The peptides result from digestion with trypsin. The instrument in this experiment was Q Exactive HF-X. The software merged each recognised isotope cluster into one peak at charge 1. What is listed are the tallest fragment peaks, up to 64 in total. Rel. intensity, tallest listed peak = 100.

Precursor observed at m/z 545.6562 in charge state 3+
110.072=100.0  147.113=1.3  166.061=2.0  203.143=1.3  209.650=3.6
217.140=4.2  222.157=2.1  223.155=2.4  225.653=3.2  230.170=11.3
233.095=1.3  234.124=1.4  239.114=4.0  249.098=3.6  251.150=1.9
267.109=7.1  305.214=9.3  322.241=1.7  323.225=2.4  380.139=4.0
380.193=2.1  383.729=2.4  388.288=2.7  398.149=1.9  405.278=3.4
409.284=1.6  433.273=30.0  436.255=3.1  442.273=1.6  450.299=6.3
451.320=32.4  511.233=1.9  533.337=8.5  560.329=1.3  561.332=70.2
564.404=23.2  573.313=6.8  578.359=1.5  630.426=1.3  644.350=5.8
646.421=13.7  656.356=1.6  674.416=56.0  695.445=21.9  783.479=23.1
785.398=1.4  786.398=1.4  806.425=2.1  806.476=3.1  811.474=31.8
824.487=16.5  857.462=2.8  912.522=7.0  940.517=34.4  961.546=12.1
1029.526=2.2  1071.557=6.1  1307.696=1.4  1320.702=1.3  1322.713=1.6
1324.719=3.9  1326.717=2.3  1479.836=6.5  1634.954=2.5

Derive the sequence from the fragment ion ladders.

Precursor (3+) at m/z 545.6562: neutral mass 1633.947 Da.

y ions, from the C-terminus, starting at water plus a proton (19.018):
y1 451.320: +432.302 = K(+304.21)
y2 564.404: +113.084 = L/I
y3 695.445: +131.041 = M
y4 824.487: +129.042 = E
y5 961.546: +137.059 = H
How far from the last y ion to MH+? 673.41 = an unread stretch

The b-ion series, read from the N-terminus, with a start of 1.007 (one proton):
b1 433.273: +432.266 = Q with the terminal +304.21
b2 561.332: +128.059 = Q
b3 674.416: +113.084 = L/I
b4 811.474: +137.058 = H
b5 940.517: +129.043 = E
b6 1071.557: +131.040 = M
The last b ion falls 545.39 short of MH+ minus water, which corresponds to tentatively K(+304.21) + L/I, order unknown

The matching sequence is [TMTpro]-QQLHEMLK[TMTpro], which has a calculated mass of 1633.947 Da. Note that the steps do not separate L from I.

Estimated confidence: 0.99
Fragment ions: 110.072 (Imm-H), 223.155 (LH-CO internal), 239.114 (HE-CO internal), 249.098 (HE-H2O internal), 251.150 (LH internal), 267.109 (HE internal), 305.214 (cleaved tag), 380.139 (HEM-H2O internal), 380.193 (LHE internal), 398.149 (HEM internal), 405.278 (a1), 433.273 (b1), 451.320 (y1), 511.233 (LHEM internal), 533.337 (a2), 561.332 (b2), 564.404 (y2), 646.421 (a3), 674.416 (b3), 695.445 (y3), 783.479 (a4), 806.476 (y4-H2O), 811.474 (b4), 824.487 (y4), 912.522 (a5), 940.517 (b5), 961.546 (y5), 1071.557 (b6), 1634.954 (p)